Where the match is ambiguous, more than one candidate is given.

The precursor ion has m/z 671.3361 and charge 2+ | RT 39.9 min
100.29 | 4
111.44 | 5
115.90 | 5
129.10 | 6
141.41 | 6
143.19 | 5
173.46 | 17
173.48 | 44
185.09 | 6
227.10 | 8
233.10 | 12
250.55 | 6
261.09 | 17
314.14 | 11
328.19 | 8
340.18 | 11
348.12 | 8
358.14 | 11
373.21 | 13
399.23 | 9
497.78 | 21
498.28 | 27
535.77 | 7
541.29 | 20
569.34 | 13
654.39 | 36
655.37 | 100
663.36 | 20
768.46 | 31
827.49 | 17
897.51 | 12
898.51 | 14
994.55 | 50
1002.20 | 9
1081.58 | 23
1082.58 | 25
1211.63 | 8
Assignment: MESPELPVFHR (confidence 90%)
Modifications: none
Chemical formula: C60H92N16O17S
Calculated monoisotopic mass: 1340.6547 Da
Share of listed intensity explained: 52%
Backbone bonds with an ion: 4 of 10
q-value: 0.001
Species: Schizosaccharomyces japonicus
Stretches of unproven order: M1-E2, P4-E5, P7-R11
Ion assignments: y5 = 655.37 | y5 2+ = 328.19 | y6 = 768.46 | y8 = 994.55 | y8 2+ = 497.78 | y9 = 1081.58 | y9 2+ = 541.29 | b2 = 261.09 | b3 = 348.12 | a2 = 233.10 | internal SP = 185.09 | internal PE = 227.10 | internal ESP = 314.14 | y9 M+1 = 1082.58

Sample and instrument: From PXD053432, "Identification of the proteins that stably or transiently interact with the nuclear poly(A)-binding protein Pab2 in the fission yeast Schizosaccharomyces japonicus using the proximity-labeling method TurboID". Species: Schizosaccharomyces japonicus. The sample: material: vegetative cells; genotype: Pab2-TurboID fusion; treatment: bait: Pab2-TurboID proximity labeling; extract: streptavidin enrichment of biotinylated proteins. For digestion, trypsin was used. Spectra were acquired by HCD fragmentation; the instrument was Orbitrap Fusion.